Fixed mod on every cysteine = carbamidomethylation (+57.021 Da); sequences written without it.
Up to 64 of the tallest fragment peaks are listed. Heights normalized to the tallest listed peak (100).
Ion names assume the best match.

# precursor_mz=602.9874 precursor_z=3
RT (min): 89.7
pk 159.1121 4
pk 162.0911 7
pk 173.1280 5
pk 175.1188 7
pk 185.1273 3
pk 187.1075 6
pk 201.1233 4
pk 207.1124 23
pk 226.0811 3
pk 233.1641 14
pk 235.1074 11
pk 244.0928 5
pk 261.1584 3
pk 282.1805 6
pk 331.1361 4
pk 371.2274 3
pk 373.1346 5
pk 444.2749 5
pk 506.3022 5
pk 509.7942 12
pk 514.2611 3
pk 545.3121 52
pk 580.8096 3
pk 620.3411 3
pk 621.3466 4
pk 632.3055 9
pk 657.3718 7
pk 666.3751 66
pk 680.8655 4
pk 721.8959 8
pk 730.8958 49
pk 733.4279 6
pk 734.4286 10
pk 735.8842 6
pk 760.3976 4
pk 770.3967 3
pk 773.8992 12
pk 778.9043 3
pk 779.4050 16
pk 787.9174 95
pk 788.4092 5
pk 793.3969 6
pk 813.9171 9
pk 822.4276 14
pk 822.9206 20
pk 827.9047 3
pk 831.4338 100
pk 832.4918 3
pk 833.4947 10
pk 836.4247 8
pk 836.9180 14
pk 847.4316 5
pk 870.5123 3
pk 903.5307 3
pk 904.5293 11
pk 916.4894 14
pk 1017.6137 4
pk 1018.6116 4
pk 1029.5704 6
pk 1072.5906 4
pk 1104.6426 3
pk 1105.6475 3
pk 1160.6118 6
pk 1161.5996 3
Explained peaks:
* 632.3055 = y5
* 760.3976 = y6 +K
* 916.4894 = y8 +GV
* 1029.5704 = y9 +I
* 1160.6118 = y10 +M
* 580.8096 = y10++
* 680.8655 = y12++ +SI
* 773.8992 = y14++ +GE
* 847.4316 = y15++ +F
* 261.1584 = b2 +IF
* 233.1641 = a2
Best match: IFGESIMIGVKPCIDK 0.90
Precursor mass error: -0.9 ppm
Bonds covered: 8 of 15
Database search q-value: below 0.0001
Order taken from the database: G3-E4, S5-I6, G9-V10, P12-K16
Probably mixed in: VSLAVLNPYVK (2+), giving b2 187.1075, b4 371.2274, y5 620.3411, y7 832.4918, y8 903.5307

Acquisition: This one is from Cricetulus griseus. Sample conditions: strain: CHO-K1 (monoclonal antibody producing); material: cells; medium: SFM-II; treatment: 37 °C (no shift). Cleaved with trypsin. Which instrument and fragmentation? Orbitrap Eclipse and HCD.